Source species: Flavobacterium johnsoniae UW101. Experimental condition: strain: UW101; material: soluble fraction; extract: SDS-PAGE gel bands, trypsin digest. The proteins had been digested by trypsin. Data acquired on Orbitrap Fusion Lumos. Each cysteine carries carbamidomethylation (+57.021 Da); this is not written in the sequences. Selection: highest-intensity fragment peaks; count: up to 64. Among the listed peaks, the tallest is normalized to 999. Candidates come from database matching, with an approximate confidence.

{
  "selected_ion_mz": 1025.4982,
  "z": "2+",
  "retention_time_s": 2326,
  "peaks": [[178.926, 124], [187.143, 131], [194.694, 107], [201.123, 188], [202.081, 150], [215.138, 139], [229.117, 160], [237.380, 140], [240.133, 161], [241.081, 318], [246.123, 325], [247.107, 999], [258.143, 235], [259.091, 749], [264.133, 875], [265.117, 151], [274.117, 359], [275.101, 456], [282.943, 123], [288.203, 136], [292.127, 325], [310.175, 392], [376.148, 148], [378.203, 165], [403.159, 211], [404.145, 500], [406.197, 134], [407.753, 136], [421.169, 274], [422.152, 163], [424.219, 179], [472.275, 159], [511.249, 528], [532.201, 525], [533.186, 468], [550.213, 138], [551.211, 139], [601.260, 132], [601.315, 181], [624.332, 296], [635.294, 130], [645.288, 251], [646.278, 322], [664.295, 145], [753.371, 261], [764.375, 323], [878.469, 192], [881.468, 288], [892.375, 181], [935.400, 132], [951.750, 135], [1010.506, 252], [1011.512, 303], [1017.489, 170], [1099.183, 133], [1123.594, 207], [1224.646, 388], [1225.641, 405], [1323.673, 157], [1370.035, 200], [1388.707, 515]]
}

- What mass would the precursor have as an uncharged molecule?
  Result 2048.982 Da; calc: (m/z − 1.00728) × 2.

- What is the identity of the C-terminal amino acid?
  Lysine (K).

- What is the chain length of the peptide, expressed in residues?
  A total of 16 residues.

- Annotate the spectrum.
  310.175 -> y2; 424.219 -> y3; 511.249 -> y4; 624.332 -> y5; 753.371 -> y6; 881.468 -> y7; 1010.506 -> y8; 1123.594 -> y9; 1224.646 -> y10; 292.127 -> b2; 421.169 -> b3; 550.213 -> b4; 274.117 -> b2-H2O; 275.101 -> b2-NH3; 403.159 -> b3-H2O; 404.145 -> b3-NH3; 532.201 -> b4-H2O; 533.186 -> b4-NH3; 645.288 -> b5-H2O; 264.133 -> a2; 187.143 -> internal-TL-CO; 201.123 -> internal-IS; 202.081 -> internal-SN; 215.138 -> internal-TL; 240.133 -> internal-EK-H2O; 241.081 -> internal-EE-H2O; 247.107 -> internal-YT-H2O; 258.143 -> internal-EK; 259.091 -> internal-EE; 265.117 -> internal-YT; 378.203 -> internal-LYT; 406.197 -> internal-ELY; 422.152 -> internal-YEE; 472.275 -> internal-TLEK; 1011.512 -> y8 M+1; 1225.641 -> y10 M+1

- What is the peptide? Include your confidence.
  QYEELYTLEKEISNYK, 99%

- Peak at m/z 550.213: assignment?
  Assignment for m/z 550.213: b4, i.e. the first 4 residues (QYEE), charge 1+.

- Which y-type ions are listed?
  y2, y3, y4, y5, y6, y7, y8, y9 and y10.